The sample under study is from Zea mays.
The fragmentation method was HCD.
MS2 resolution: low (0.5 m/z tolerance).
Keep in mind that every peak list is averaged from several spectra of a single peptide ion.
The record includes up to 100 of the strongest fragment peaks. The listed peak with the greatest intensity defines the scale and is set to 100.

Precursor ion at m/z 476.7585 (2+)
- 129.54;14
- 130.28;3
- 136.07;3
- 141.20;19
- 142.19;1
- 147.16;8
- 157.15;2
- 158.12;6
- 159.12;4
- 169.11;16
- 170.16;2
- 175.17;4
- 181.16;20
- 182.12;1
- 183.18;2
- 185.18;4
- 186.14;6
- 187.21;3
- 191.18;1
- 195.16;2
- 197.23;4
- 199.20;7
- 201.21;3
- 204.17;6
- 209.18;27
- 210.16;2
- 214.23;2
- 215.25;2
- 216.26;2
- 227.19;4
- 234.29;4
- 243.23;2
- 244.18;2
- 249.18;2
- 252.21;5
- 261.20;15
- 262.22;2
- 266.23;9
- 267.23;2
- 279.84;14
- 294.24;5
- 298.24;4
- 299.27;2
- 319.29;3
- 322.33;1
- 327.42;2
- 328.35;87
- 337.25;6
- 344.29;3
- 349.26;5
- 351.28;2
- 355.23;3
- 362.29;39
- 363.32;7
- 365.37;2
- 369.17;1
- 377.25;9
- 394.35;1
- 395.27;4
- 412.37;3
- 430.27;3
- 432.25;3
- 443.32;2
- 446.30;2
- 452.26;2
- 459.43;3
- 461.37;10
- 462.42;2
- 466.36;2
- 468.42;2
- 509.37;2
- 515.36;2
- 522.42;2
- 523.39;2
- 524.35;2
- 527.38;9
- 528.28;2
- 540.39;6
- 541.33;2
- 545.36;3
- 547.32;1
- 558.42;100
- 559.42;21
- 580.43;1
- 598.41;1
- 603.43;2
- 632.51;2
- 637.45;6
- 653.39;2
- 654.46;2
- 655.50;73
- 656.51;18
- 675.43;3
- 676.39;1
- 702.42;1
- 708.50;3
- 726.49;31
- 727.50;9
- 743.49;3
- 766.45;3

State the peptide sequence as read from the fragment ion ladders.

The precursor at m/z 476.7585 with charge 2+ has a neutral mass of 951.502 Da.

y series, reading in from the C-terminus, initial value water plus a proton (19.018):
y1 147.16: +128.14 = K/Q
y2 204.17: +57.01 = G
y3 261.20: +57.03 = G
y4 362.29: +101.09 = T
y5 461.37: +99.08 = V
y6 558.42: +97.05 = P
y7 655.50: +97.08 = P
y8 726.49: +70.99 = A
Step from the last y ion to MH+: 226.02 = perhaps E + P, or L/I + L/I (order unknown)

b series, reading in from the N-terminus, initial value a proton (1.007):
b2 227.19: +226.18 = perhaps E + P, or L/I + L/I (order unknown)
b3 298.24: +71.05 = A
b4 395.27: +97.03 = P

Putting the steps together: [226.18 Da]APPVTGG(K/Q). This is not a full sequence.

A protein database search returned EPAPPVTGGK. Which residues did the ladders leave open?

- EP: calculated 226.095, observed 226.18
Whole peptide: calculated 951.503 Da, measured 951.502.

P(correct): 99%
Peak identities: 147.16 = y1 | 199.20 = a2 | 204.17 = y2 | 209.18 = b2-H2O | 227.19 = b2 | 244.18 = y3-NH3 | 261.20 = y3 | 279.84 = y6++ | 298.24 = b3 | 328.35 = y7++ | 344.29 = y4-H2O | 362.29 = y4 | 363.32 = y4 isotope | 377.25 = b4-H2O | 395.27 = b4 | 461.37 = y5 | 462.42 = y5 isotope | 540.39 = y6-H2O | 558.42 = y6 | 559.42 = y6 isotope | 637.45 = y7-H2O | 655.50 = y7 | 656.51 = y7 isotope | 708.50 = y8-H2O | 726.49 = y8 | 727.50 = y8 isotope